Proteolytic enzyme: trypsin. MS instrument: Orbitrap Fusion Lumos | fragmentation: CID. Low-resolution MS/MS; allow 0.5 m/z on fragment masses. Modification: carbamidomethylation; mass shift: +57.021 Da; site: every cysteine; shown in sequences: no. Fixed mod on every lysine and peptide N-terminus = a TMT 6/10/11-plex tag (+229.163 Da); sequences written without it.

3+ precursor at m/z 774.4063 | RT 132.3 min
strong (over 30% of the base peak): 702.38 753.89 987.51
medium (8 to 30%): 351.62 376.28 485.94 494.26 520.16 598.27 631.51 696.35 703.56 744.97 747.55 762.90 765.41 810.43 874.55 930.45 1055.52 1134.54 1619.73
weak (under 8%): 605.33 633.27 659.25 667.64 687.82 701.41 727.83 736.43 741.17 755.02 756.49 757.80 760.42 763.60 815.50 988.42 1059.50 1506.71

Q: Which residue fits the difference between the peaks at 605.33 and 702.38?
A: Observed 97.05, residue mass 97.05, matched to proline (P).

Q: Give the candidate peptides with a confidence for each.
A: NSTVENIFQEDLPNDK [0.99]

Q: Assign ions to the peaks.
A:
y4 702.38
b11²⁺ 753.89
b7 987.51
b12²⁺ 810.43
b10²⁺ 696.35
b8 1134.54
y4 13C 703.56
b7²⁺ 494.26
b12 1619.73
y6 930.45
b4 or b9²⁺ 631.51
y1 376.28
y4²⁺ 351.62
b11-H2O²⁺ 744.97
b6 874.55
y3 605.33
y5 815.50
y9²⁺ 667.64
b7 13C 988.42
b11 1506.71
y7 1059.50
b5 760.42